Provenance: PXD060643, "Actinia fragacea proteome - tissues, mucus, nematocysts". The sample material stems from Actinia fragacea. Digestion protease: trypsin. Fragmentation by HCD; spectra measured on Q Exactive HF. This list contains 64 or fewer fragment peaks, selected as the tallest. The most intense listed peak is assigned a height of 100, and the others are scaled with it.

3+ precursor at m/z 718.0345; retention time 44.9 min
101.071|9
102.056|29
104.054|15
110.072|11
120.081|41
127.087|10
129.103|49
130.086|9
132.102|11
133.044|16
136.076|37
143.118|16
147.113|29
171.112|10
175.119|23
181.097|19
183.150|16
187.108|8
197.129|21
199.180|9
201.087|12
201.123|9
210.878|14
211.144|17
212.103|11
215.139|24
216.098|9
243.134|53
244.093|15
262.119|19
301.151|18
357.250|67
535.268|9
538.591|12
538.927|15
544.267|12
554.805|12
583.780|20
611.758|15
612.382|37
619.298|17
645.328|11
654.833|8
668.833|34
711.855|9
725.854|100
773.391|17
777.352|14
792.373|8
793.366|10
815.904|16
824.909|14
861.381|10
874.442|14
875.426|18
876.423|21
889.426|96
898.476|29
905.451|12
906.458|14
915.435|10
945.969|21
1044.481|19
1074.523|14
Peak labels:
mz,ion
175.12,y1 +R
612.38,y5
898.48,y8 +GND
554.81,y10++ +PL
905.45,y16++
915.44,b8
1044.48,b9 +E
711.86,y13-NH3++
211.14,b2-NH3
619.30,b11-NH3++
101.07,immonium Q
102.06,immonium E
Likeliest peptide: KVDEQISDEPLGNDPVQLR (fairly confident, 90%)
Mods: none
Monoisotopic mass: 2151.0808 Da
Intensity explained: 17%
Bond coverage: 6 of 18
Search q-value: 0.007
Protein: Nesprin-1-like (LOC116308019, A0A6P8J3K3)
Order not fixed by the main ion series: K1-D3, E4-D8, P10-L11, G12-D14, P15-L18